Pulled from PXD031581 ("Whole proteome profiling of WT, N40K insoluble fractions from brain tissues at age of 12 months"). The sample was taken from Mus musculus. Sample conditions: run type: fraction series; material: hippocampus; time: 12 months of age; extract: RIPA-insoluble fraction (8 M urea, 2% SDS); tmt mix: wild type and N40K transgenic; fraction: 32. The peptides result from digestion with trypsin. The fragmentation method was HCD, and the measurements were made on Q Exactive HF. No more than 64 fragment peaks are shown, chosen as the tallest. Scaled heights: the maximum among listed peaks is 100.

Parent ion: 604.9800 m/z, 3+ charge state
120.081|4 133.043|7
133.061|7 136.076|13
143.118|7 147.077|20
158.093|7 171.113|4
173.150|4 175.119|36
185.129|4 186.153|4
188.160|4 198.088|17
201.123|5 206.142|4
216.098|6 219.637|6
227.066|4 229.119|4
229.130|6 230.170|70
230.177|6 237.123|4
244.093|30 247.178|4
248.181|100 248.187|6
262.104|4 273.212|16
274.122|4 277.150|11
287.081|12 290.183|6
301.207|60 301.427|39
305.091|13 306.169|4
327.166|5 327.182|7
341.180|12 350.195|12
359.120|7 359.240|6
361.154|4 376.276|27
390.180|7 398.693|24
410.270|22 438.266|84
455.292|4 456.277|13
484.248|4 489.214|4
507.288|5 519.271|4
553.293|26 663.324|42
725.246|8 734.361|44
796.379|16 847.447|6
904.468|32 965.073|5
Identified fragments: imm(C(cam)) 133.043 | internal-LG-CO 143.118 | y1-NH3 158.093 | internal-LG 171.113 | y1 175.119 | internal-LA 185.129 | internal-AGS-H2O 198.088 | internal-DL-CO 201.123 | internal-AGS 216.098 | b2++ 219.637 | internal-DL 229.119 | y2-NH3 229.130 | intact tag 230.170 | internal-N[Deamidated]Q 244.093 | a1 273.212 | internal-C[Carbamidomethyl]L 274.122 | b3++ 277.150 | internal-GSC[Carbamidomethyl]-H2O 287.081 | b1 301.207 | internal-GSC[Carbamidomethyl] 305.091 | b4++ 341.180 | internal-N[Deamidated]QD 359.120 | y3 359.240 | internal-SC[Carbamidomethyl]L 361.154 | b5-NH3++ 390.180 | b5++ 398.693 | a2 410.270 | b2 438.266 | y4 519.271 | b3 553.293 | y6 663.324 | y7 734.361 | b5 796.379 | y8 847.447 | y9 904.468
Possible sequences:
  [TMT6plex]-AHN[Deamidated]QDLGLAGSC[Carbamidomethyl]LAR - near certain, 99%
Monoisotopic mass: 1811.9151 Da | Backbone bonds with an ion: 12 of 14 | Protein's organism: Mus musculus | Order not fixed by the main ion series: G10-S11, L13-A14